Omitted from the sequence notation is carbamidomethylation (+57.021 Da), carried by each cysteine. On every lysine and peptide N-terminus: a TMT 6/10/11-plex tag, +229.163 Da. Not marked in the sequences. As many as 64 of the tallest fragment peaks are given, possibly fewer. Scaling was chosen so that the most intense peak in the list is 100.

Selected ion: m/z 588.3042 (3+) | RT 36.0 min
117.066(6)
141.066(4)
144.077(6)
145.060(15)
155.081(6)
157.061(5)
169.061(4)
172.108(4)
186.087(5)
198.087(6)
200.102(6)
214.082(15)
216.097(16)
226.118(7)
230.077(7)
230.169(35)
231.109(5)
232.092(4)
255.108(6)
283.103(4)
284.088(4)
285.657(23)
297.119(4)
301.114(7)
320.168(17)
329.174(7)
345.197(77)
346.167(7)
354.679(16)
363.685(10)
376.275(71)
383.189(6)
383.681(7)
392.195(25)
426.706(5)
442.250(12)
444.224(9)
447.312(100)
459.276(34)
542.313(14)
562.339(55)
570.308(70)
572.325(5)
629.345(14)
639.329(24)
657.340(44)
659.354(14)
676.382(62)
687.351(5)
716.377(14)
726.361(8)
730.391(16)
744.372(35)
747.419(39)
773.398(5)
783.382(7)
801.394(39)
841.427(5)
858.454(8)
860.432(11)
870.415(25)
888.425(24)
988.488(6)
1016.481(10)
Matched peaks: 376.28 -> y1 +K, 447.31 -> y2 +A, 562.34 -> y3 +D, 676.38 -> y4 +N, 747.42 -> y5 +A, 345.20 -> b1 +D, 442.25 -> b2 +P, 570.31 -> b3 +Q, 657.34 -> b4 +S, 744.37 -> b5 +S, 801.39 -> b6 +G, 888.43 -> b7 +S, 1016.48 -> b8 +Q, 659.35 -> y4-NH3, 730.39 -> y5-NH3, 858.45 -> y6-NH3, 639.33 -> b4-H2O, 726.36 -> b5-H2O, 783.38 -> b6-H2O, 870.42 -> b7-H2O, 542.31 -> a3, 629.35 -> a4, 716.38 -> a5, 773.40 -> a6, 860.43 -> a7, 988.49 -> a8, 117.07 -> internal SG-CO, 145.06 -> internal SG, 172.11 -> internal QA-CO, 186.09 -> internal AN, 198.09 -> internal QS-H2O, 200.10 -> internal QA, 214.08 -> internal SSG-H2O, 216.10 -> internal QS, 226.12 -> internal PQ, 230.08 -> internal ND, 232.09 -> internal SSG, 301.11 -> internal AND, 230.17 -> intact tag
Potential peptides:
  DPQSSGSQANDAK - near certain
Modified residues: only the fixed ones
Precursor error: +0.5 ppm
Precursor neutral mass: 1761.891 Da

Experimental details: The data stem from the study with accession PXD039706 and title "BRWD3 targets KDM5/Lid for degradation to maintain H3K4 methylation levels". In terms of species, the sample is from Drosophila melanogaster. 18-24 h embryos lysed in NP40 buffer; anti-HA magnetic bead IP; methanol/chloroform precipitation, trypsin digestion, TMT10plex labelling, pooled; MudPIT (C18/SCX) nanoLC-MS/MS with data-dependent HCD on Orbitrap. Conditions of this sample: material: embryos; time: 18-24 h after egg laying; extract: anti-HA immunoprecipitation; mixed conditions: BRWD3-HA IP and Oregon-R control IP, 3 replicates each. Digestion of the proteins employed trypsin. Fragmentation by HCD; spectra measured on Orbitrap Fusion.